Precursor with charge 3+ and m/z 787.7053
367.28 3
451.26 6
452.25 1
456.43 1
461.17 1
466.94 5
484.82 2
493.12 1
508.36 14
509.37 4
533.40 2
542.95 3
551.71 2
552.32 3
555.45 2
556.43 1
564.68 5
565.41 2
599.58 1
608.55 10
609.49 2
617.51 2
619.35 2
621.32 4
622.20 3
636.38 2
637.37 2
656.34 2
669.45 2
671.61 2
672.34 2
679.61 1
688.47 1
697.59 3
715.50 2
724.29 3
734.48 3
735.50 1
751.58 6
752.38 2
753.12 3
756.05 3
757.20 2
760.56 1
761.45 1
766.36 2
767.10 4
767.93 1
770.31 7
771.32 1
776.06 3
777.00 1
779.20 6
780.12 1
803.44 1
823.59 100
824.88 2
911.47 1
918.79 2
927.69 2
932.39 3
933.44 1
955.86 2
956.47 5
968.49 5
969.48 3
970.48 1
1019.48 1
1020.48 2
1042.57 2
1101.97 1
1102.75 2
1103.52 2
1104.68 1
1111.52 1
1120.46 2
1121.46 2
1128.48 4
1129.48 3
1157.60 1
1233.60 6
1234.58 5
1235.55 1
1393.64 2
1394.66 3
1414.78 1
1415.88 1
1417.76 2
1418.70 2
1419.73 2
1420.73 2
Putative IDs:
#1 (tmtpro)-SYTM(ox)ESTLC(cam)GC(cam)DQGK(tmtpro) | near certain, 99%
Mods: a TMTpro tag on the N-terminus, oxidation on M4, carbamidomethylation on C9, carbamidomethylation on C11 and a TMTpro tag on K15; Precursor mass error: -0.1 ppm; Intensity explained: 29%; Bond coverage: 8 of 14; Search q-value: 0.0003; Protein: Cytosolic carboxypeptidase 1 (AGTPBP1, Q9UPW5); Taxon: Homo sapiens; Neutral mass: 2360.094 Da; Order taken from the database: S1-E5, S6-T7, G10-C11
Matched peaks:
mz,ion
508.36,y2
608.55,b8-H2O(2+)
751.58,y4
1233.60,b8
451.26,y1
968.49,y6
1234.58,b8 isotope
564.68,y7(2+)
1128.48,y7
509.37,y2 isotope
621.32,y8(2+)
1129.48,y7 isotope
969.48,y6 isotope
734.48,y4-NH3
932.39,b5
636.38,y3
1120.46,b7
617.51,b8(2+)
1393.64,b9
1121.46,b7 isotope
752.38,y4 isotope
735.50,y4-NH3 isotope
933.44,b5 isotope
452.25,y1 isotope

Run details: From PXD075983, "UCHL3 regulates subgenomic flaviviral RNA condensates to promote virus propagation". Species of origin: Homo sapiens. Experimental condition: strain: HEK293; material: streptavidin pulldown of cell lysate; extract: biotinylated proteins (BASU proximity labelling, streptavidin enrichment); mixed conditions: ZIKV sfRNA-BoxB or control RNA motif, Zika virus or mock infection. Digested with trypsin. Peptides were fragmented with CID and the spectra were recorded on Q Exactive HF. Expect fragment mass errors of up to 0.5 m/z.